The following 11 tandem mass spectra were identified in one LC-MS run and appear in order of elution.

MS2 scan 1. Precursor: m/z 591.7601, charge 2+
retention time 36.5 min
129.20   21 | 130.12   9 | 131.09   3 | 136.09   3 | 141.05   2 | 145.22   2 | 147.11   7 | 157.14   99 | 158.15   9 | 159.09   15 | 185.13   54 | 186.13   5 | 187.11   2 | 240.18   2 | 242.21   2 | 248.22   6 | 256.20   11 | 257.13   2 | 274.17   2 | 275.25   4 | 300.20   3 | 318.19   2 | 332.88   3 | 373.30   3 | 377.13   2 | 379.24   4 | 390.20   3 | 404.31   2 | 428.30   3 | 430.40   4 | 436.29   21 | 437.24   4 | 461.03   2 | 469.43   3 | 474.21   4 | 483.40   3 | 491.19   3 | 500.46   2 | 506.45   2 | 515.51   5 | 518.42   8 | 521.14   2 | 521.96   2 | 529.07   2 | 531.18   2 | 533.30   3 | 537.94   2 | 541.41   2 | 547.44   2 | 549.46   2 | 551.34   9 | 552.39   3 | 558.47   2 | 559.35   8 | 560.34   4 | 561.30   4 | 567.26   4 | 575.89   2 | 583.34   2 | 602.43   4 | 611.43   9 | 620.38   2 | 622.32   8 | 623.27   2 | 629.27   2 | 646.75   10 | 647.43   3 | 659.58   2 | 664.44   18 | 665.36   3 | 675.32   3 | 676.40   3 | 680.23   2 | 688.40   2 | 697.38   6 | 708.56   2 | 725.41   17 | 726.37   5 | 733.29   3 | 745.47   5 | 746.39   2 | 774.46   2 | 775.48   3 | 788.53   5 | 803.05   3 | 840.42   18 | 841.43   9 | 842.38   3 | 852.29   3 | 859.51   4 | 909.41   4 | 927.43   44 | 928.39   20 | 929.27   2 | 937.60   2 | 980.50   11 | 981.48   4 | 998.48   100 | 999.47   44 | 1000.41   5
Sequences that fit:
#1 AIASDCADGMTK	90%
Fragment ions: {"129.20": "y1-H2O", "147.11": "y1", "157.14": "a2", "185.13": "b2", "248.22": "y2", "256.20": "b3", "379.24": "y3", "436.29": "y4", "437.24": "y4 13C", "551.34": "y5", "552.39": "y5 13C", "561.30": "b6", "622.32": "y6", "623.27": "y6 13C", "725.41": "y7", "726.37": "y7 13C", "840.42": "y8", "841.43": "y8 13C", "909.41": "y9-H2O", "927.43": "y9", "928.39": "y9 13C", "980.50": "y10-H2O", "998.48": "y10", "999.47": "y10 13C"}

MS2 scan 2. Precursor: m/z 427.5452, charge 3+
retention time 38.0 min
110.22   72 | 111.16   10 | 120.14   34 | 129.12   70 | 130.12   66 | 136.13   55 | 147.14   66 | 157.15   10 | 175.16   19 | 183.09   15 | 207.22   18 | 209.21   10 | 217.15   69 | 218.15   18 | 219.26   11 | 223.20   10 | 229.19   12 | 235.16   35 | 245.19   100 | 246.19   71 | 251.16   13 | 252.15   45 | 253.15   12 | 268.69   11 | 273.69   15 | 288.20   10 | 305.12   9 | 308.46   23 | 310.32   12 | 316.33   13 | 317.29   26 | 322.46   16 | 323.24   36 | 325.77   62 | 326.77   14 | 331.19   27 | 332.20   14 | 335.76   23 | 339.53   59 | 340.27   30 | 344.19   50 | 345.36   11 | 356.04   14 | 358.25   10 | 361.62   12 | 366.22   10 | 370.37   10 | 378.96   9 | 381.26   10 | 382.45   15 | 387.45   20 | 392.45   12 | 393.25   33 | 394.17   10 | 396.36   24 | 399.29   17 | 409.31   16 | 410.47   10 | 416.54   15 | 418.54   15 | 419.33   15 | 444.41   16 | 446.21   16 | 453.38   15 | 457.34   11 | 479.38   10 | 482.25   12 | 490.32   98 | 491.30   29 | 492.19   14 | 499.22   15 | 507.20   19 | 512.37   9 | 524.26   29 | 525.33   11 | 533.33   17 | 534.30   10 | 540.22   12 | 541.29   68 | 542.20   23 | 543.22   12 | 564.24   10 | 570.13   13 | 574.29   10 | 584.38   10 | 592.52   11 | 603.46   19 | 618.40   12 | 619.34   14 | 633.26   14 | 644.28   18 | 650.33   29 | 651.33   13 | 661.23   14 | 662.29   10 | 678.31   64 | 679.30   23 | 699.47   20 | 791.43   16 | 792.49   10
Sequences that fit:
#1 NHACDHLPFVK	90%
Fragment ions: {"110.22": "immonium H", "120.14": "immonium F", "129.12": "y1-H2O", "147.14": "y1", "229.19": "y2-NH3", "246.19": "y2", "252.15": "b2", "305.12": "b3-H2O", "323.24": "b3", "339.53": "b6^2+", "344.19": "y9^3+", "393.25": "y3", "394.17": "y3 13C", "396.36": "b7^2+", "490.32": "y4", "491.30": "y4 13C", "541.29": "b5", "542.20": "b5 13C", "603.46": "y5", "678.31": "b6", "679.30": "b6 13C", "791.43": "b7", "792.49": "b7 13C"}

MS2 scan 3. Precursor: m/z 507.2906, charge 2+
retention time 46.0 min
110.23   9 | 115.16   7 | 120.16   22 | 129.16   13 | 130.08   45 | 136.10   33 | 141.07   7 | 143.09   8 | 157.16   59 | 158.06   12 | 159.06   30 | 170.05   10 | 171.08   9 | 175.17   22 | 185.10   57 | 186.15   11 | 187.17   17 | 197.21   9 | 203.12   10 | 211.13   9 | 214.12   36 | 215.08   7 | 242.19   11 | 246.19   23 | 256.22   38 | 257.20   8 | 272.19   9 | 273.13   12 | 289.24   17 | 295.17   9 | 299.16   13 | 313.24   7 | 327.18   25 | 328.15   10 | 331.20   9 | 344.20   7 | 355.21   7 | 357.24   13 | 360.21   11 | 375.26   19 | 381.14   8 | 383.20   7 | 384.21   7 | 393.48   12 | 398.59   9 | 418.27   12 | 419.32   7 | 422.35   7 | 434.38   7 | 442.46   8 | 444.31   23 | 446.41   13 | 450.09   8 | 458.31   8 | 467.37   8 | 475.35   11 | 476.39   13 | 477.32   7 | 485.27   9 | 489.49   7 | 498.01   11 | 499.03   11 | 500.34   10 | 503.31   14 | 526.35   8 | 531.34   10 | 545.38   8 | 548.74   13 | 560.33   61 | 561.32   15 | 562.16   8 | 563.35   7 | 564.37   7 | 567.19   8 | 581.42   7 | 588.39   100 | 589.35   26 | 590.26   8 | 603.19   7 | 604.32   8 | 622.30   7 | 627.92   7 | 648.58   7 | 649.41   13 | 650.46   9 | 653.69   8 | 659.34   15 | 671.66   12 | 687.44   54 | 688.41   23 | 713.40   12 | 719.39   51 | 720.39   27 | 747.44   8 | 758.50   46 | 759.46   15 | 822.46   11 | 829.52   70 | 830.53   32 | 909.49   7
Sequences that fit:
#1 ALAAVGLENR	99%
Calculated monoisotopic mass: 1012.5665 Da
Fragment ions: {"157.16": "a2", "175.17": "y1", "185.10": "b2", "256.22": "b3", "272.19": "y2-NH3", "289.24": "y2", "327.18": "b4", "418.27": "y3", "531.34": "y4", "588.39": "y5", "589.35": "y5 13C", "687.44": "y6", "688.41": "y6 13C", "758.50": "y7", "759.46": "y7 13C", "822.46": "b9-NH3", "829.52": "y8", "830.53": "y8 13C"}

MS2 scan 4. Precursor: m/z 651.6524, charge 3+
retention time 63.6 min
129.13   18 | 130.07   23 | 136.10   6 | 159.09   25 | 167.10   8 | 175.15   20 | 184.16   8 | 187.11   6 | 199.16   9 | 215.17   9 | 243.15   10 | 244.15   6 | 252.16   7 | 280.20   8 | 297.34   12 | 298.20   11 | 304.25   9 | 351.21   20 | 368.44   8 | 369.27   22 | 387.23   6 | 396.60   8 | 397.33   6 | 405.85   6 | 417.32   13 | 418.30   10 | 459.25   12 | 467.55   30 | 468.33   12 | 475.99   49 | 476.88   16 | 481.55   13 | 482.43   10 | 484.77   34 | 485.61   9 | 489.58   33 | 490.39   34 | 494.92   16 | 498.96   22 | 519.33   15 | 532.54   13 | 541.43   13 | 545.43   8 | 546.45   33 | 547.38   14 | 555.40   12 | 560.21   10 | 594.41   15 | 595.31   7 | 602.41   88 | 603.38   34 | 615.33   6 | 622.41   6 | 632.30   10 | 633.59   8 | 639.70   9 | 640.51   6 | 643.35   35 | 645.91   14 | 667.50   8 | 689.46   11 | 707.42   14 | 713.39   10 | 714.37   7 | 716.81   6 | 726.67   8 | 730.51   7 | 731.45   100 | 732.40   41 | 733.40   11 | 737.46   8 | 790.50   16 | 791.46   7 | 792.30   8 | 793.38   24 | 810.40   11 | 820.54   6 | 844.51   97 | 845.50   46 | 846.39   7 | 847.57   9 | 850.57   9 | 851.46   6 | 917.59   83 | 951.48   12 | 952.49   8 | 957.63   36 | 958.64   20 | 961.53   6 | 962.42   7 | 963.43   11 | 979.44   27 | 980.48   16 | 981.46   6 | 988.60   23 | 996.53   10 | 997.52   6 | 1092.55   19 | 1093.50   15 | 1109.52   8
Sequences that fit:
#1 QMNQHNGWLLEGQIER	99%
Calculated monoisotopic mass: 1951.9323 Da
Fragment ions: {"159.09": "immonium W", "175.15": "y1", "243.15": "b2-NH3", "304.25": "y2", "405.85": "b7^2+", "417.32": "y3", "484.77": "y12^3+", "498.96": "b8^2+", "545.43": "y4", "546.45": "b9-H2O^2+", "555.40": "b9^2+", "602.41": "y5", "603.38": "y5 13C", "622.41": "b5-NH3", "645.91": "prec-H2O^3+", "667.50": "b11-H2O^2+", "713.39": "y6-H2O", "726.67": "y12^2+", "731.45": "y6", "732.40": "y6 13C", "790.50": "y13^2+", "792.30": "b7-H2O", "793.38": "b7-NH3", "810.40": "b7", "844.51": "y7", "845.50": "y7 13C", "847.57": "y14^2+", "957.63": "y8", "958.64": "y8 13C", "996.53": "b8", "997.52": "b8 13C", "1109.52": "b9"}

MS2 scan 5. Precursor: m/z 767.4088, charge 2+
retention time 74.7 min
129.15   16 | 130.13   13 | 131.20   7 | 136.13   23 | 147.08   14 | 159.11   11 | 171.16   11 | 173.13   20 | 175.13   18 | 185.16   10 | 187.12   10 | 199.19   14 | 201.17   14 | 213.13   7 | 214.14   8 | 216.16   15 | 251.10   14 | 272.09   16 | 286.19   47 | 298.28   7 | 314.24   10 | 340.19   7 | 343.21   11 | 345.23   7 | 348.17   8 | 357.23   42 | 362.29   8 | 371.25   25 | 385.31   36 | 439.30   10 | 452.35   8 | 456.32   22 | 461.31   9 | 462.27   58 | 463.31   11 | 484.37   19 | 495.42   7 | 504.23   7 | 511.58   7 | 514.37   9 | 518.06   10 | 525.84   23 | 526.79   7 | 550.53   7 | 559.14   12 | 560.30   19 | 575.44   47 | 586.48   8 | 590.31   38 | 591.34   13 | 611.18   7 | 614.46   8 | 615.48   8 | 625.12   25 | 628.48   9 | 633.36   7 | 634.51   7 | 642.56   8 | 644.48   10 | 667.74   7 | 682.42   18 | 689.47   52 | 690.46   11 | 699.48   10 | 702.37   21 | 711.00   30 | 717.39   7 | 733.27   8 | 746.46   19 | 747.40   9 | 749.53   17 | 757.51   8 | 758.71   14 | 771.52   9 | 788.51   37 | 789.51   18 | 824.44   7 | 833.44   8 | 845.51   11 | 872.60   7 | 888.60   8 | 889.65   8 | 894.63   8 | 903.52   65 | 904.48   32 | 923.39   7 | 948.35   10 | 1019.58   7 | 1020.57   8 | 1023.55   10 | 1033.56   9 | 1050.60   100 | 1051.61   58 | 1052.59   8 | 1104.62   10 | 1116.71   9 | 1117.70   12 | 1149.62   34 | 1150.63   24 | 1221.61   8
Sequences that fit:
#1 IGDVVFDVVKPCSR	90%
Fragment ions: {"171.16": "b2", "175.13": "y1", "286.19": "b3", "348.17": "y3-NH3", "357.23": "a4", "385.31": "b4", "452.35": "y8^2+", "456.32": "a5", "462.27": "y4", "463.31": "y4 13C", "484.37": "b5", "525.84": "y9^2+", "575.44": "y10^2+", "590.31": "y5", "591.34": "y5 13C", "625.12": "y11^2+", "682.42": "y12^2+", "689.47": "y6", "690.46": "y6 13C", "711.00": "y13^2+", "746.46": "b7", "747.40": "b7 13C", "758.71": "prec-H2O^2+", "771.52": "y7-NH3", "788.51": "y7", "789.51": "y7 13C", "845.51": "b8", "903.52": "y8", "904.48": "y8 13C", "1033.56": "y9-NH3", "1050.60": "y9", "1051.61": "y9 13C", "1149.62": "y10", "1150.63": "y10 13C"}

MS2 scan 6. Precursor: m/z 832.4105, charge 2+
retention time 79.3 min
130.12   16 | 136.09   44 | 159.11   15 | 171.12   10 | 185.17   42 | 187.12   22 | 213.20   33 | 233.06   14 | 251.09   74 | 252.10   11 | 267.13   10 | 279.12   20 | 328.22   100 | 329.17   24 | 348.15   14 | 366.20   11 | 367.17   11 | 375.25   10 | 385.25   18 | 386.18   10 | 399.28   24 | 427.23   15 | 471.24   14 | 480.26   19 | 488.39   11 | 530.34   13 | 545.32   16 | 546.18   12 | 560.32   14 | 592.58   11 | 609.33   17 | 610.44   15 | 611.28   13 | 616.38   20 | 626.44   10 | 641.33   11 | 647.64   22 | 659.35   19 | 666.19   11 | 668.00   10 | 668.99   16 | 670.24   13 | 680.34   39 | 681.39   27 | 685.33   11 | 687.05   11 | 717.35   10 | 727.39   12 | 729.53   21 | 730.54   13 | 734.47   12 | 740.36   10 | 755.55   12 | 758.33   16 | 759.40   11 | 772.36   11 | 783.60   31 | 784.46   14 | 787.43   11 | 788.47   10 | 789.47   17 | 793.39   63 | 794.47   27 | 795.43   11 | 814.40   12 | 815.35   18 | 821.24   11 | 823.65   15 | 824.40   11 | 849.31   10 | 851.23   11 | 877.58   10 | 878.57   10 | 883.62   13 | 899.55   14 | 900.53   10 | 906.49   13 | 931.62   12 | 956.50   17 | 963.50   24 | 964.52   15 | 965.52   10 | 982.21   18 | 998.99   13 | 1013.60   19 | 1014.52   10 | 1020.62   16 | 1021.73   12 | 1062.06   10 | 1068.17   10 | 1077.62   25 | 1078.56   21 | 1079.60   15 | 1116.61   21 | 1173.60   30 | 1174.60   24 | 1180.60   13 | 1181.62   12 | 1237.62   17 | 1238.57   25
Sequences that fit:
#1 VLDVGCGGGILAESM[+15.9949]AR	90%
Fragment ions: {"185.17": "a2", "213.20": "b2", "328.22": "b3", "375.25": "y3-H2O", "399.28": "a4", "427.23": "b4", "480.26": "y4", "609.33": "y5", "616.38": "a7", "668.99": "y14^2+", "680.34": "y6", "740.36": "b9-H2O", "758.33": "b9", "793.39": "y7", "794.47": "y7 13C", "823.65": "prec-H2O^2+", "906.49": "y8", "963.50": "y9", "964.52": "y9 13C", "1020.62": "y10", "1021.73": "y10 13C", "1077.62": "y11", "1078.56": "y11 13C", "1180.60": "y12", "1181.62": "y12 13C", "1237.62": "y13"}

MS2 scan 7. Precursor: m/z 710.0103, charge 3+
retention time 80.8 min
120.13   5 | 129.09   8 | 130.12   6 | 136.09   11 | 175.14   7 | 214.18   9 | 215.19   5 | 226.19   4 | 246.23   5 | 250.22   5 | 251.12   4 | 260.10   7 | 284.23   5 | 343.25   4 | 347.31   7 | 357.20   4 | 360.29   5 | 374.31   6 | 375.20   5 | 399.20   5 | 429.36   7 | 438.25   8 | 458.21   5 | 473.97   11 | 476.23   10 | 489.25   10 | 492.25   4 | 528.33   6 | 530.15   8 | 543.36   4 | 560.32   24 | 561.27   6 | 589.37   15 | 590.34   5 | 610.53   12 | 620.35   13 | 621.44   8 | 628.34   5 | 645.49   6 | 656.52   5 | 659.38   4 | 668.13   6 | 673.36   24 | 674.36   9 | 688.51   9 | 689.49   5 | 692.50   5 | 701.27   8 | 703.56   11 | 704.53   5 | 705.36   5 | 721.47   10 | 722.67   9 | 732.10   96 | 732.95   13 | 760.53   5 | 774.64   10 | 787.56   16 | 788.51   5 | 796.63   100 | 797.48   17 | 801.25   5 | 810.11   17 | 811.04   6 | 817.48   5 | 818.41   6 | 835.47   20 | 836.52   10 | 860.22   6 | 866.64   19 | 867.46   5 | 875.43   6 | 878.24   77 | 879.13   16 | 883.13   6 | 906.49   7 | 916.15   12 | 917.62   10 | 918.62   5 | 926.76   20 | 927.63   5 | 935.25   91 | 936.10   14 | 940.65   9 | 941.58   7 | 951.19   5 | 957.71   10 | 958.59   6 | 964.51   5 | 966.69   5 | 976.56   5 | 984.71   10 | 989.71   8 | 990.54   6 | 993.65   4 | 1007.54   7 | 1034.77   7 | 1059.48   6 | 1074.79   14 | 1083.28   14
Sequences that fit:
#1 GCVNYEGADRVEFVIETAR	90%
Fragment ions: {"120.13": "immonium F", "136.09": "immonium Y", "175.14": "y1", "246.23": "y2", "260.10": "b3", "347.31": "y3", "458.21": "y4-H2O", "476.23": "y4", "589.37": "y5", "590.34": "y5 13C", "610.53": "y10^2+", "688.51": "y6", "689.49": "y6 13C", "703.56": "y12^2+", "732.10": "y13^2+", "787.56": "y14-H2O^2+", "796.63": "y14^2+", "817.48": "y7-H2O", "835.47": "y7", "836.52": "y7 13C", "878.24": "y15^2+", "935.25": "y16^2+", "964.51": "y8", "984.71": "y17^2+"}

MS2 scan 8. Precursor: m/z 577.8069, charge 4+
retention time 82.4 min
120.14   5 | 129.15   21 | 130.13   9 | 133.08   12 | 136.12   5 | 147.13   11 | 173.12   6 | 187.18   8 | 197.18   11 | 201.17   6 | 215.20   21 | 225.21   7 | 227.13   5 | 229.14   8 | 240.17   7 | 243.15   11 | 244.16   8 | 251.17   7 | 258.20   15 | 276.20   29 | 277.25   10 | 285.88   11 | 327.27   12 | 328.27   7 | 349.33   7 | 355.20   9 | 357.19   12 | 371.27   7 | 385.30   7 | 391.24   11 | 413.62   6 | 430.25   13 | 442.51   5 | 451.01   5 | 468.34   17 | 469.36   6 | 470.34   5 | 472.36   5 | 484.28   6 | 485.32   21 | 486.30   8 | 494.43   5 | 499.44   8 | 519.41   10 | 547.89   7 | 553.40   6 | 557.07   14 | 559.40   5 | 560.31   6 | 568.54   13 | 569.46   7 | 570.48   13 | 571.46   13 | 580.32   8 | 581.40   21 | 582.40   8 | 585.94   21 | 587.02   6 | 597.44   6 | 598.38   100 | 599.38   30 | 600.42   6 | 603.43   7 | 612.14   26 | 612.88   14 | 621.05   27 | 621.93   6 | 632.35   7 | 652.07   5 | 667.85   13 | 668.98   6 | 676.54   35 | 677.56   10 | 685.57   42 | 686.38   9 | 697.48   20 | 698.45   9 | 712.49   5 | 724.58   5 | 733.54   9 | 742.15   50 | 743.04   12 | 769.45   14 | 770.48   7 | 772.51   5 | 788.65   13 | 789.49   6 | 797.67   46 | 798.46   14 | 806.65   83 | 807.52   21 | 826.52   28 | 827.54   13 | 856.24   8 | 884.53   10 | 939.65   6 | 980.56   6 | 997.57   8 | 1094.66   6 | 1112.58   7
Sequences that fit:
#1 KLENIVELEQDLDHLKDEK	99%
Calculated monoisotopic mass: 2307.1958 Da
Fragment ions: {"129.15": "y1-H2O", "147.13": "y1", "225.21": "b2-NH3", "243.15": "b4^2+", "258.20": "y2-H2O", "276.20": "y2", "349.33": "b6^2+", "371.27": "b3", "385.30": "y6^2+", "391.24": "y3", "485.32": "b4", "486.30": "b4 13C", "499.44": "y8^2+", "519.41": "y4", "557.07": "y9^2+", "580.32": "b5-H2O", "581.40": "b5-NH3", "582.40": "b5-NH3 13C", "598.38": "b5", "599.38": "b5 13C", "621.05": "y10^2+", "632.35": "y5", "676.54": "y11-H2O^2+", "685.57": "y11^2+", "697.48": "b6", "698.45": "b6 13C", "742.15": "y12^2+", "769.45": "y6", "797.67": "y13-H2O^2+", "806.65": "y13^2+", "826.52": "b7", "827.54": "b7 13C", "856.24": "y14^2+", "884.53": "y7", "939.65": "b8", "980.56": "y8-NH3", "997.57": "y8", "1112.58": "y9"}

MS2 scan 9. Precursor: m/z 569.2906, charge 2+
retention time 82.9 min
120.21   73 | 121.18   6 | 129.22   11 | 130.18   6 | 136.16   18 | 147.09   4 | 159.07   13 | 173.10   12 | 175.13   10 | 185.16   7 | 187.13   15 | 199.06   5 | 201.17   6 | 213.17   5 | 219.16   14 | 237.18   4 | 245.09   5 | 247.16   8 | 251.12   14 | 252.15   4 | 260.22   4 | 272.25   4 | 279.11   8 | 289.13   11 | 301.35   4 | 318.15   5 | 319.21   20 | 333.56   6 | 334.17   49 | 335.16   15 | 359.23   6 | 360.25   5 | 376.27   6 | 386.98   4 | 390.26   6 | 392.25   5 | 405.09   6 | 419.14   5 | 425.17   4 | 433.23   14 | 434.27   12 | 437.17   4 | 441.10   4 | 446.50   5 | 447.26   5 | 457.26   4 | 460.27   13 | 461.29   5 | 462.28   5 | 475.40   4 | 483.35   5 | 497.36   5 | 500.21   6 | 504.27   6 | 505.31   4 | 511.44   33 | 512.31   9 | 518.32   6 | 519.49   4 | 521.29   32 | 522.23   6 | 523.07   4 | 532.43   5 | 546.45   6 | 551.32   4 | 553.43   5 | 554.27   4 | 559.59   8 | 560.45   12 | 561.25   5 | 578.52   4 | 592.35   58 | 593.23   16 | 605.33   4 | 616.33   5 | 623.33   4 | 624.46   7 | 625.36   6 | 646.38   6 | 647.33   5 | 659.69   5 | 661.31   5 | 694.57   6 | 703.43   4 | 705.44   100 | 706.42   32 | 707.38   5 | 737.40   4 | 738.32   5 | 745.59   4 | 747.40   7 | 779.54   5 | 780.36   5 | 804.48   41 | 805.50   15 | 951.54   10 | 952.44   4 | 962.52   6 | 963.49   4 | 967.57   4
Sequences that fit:
#1 DAFVLASVGCR	90%
Fragment ions: {"120.21": "immonium F", "159.07": "a2", "175.13": "y1", "187.13": "b2", "318.15": "y3-NH3", "334.17": "b3", "335.16": "y3", "433.23": "b4", "434.27": "y4", "504.27": "y5-NH3", "521.29": "y5", "522.23": "y5 13C", "560.45": "prec-H2O^2+", "592.35": "y6", "593.23": "y6 13C", "705.44": "y7", "706.42": "y7 13C", "804.48": "y8", "805.50": "y8 13C", "951.54": "y9", "952.44": "y9 13C"}

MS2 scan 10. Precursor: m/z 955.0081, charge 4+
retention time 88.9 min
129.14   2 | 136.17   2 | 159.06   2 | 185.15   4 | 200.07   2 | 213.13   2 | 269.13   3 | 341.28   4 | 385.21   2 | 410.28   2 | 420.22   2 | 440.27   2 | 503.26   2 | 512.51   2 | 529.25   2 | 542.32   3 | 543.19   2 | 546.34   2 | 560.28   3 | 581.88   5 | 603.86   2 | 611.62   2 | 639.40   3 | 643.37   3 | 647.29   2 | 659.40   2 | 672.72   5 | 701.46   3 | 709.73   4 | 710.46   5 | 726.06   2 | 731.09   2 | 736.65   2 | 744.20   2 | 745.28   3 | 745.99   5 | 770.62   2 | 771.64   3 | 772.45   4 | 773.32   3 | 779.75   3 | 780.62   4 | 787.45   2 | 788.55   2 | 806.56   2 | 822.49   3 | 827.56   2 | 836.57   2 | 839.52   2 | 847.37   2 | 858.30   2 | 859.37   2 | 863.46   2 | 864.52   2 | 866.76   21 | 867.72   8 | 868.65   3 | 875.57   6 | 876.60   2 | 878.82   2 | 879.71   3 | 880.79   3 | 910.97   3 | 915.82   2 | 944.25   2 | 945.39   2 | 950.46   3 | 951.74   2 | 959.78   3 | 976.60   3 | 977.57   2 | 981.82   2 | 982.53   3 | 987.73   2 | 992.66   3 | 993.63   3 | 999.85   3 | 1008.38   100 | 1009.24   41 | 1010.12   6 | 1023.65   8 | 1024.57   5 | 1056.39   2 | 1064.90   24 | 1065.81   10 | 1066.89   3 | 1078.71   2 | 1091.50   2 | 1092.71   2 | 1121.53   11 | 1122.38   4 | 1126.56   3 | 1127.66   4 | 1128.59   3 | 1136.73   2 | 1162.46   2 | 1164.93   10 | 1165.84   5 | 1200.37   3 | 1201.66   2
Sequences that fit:
#1 VIQNSTECTDAQQASLLPSVPALKGEIPSPQLTRPK	90%
Fragment ions: {"213.13": "b2", "341.28": "b3", "542.32": "b5", "643.37": "b6", "772.45": "b7", "822.49": "y7-NH3", "839.52": "y7", "866.76": "y16^2+", "875.57": "b8", "876.60": "b8 13C", "959.78": "y18^2+", "976.60": "b9", "977.57": "b9 13C", "1008.38": "y19^2+", "1023.65": "y9", "1024.57": "y9 13C", "1064.90": "y20^2+", "1091.50": "b10", "1121.53": "y21^2+", "1127.66": "b22^2+", "1162.46": "b11", "1164.93": "y22^2+", "1200.37": "y23^2+"}

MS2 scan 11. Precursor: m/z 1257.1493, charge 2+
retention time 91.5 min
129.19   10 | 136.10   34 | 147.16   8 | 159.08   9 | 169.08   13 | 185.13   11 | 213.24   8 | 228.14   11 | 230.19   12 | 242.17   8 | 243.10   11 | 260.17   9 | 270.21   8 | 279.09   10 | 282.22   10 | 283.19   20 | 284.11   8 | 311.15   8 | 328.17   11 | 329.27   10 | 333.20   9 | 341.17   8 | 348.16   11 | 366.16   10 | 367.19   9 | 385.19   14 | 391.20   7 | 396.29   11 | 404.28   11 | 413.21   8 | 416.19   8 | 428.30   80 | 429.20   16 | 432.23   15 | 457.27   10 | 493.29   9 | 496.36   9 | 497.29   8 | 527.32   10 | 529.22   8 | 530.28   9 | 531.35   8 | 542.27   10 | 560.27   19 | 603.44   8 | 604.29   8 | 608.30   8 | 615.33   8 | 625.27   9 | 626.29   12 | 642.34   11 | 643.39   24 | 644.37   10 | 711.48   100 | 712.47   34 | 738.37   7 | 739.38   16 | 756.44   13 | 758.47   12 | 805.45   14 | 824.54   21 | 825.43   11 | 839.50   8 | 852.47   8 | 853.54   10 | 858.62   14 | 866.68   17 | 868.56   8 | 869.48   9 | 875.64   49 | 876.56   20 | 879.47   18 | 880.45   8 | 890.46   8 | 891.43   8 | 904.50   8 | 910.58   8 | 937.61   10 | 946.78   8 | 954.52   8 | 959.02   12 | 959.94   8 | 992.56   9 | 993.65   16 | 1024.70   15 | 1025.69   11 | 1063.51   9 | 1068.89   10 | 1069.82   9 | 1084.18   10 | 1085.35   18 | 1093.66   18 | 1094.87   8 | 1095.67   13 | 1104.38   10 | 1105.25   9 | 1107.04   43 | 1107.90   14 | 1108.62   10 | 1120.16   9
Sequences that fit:
#1 VIQNSTECTDAQQASLLPSVPALK	90%
Fragment ions: {"147.16": "y1", "185.13": "a2", "213.24": "b2", "242.17": "y2-H2O", "260.17": "y2", "341.17": "b3", "428.30": "y4", "429.20": "y4 13C", "527.32": "y5", "542.27": "b5", "603.44": "y12-H2O^2+", "625.27": "b6-H2O", "626.29": "b6-NH3", "643.39": "b6", "644.37": "b6 13C", "711.48": "y7", "712.47": "y7 13C", "824.54": "y8", "825.43": "y8 13C", "937.61": "y9", "1024.70": "y10", "1025.69": "y10 13C", "1063.51": "a10", "1095.67": "y11"}

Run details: The digestion used trypsin. Instrument: Orbitrap Fusion; fragmentation: HCD. Fragment m/z values are accurate only to about 0.5.